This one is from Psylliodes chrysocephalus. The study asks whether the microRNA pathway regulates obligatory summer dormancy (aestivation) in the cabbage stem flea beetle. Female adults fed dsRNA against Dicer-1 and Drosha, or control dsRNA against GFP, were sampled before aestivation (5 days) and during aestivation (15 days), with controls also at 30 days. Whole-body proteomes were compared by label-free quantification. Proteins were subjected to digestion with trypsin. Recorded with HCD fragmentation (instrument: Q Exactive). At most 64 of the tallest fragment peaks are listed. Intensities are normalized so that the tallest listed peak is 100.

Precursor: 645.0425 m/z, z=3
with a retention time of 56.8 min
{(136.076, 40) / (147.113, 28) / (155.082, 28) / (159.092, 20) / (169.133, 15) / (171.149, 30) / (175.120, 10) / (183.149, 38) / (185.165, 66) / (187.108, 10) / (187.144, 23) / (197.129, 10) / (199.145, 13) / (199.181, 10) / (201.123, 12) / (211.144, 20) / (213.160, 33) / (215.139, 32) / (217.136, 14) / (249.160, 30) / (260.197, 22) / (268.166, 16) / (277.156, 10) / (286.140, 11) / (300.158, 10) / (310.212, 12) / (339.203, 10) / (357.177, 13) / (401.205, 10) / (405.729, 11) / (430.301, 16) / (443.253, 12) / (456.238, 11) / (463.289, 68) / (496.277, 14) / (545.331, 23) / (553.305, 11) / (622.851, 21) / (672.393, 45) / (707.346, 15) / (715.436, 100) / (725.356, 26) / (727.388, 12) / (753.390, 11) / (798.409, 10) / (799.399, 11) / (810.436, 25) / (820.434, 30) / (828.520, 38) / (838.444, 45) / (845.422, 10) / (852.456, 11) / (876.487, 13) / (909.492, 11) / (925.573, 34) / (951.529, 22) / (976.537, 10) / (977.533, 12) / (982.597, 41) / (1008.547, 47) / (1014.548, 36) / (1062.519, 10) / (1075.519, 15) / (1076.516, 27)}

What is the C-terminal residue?
K = lysine.

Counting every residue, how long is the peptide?
19 residues in total.

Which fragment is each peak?
147.113 y1 | 260.197 y2 | 430.301 y4 | 545.331 y5 | 715.436 y7 | 828.520 y8 | 925.573 y9 | 463.289 y9^2 | 982.597 y10 | 199.145 b2 | 725.356 b7 | 838.444 b8 | 951.529 b9 | 1008.547 b10 | 553.305 b11^2 | 268.166 b3-H2O | 707.346 b7-H2O | 820.434 b8-H2O | 171.149 a2 | 155.082 internal-GP | 183.149 internal-PL-CO | 185.165 internal-VL-CO | 187.108 internal-VS | 201.123 internal-SL | 211.144 internal-PL | 213.160 internal-VL | 286.140 internal-AVD | 339.203 internal-GPLA | 357.177 internal-AVDA | 496.277 internal-PLAVD

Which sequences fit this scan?
VVSQHSSLLGPLAVDAVLK
ID confidence: very high

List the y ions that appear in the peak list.
y1, y2, y4, y5, y7, y8, y9 and y10.

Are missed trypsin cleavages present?
No.

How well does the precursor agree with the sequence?
Theory gives m/z 645.0421; the error is then +0.7 ppm.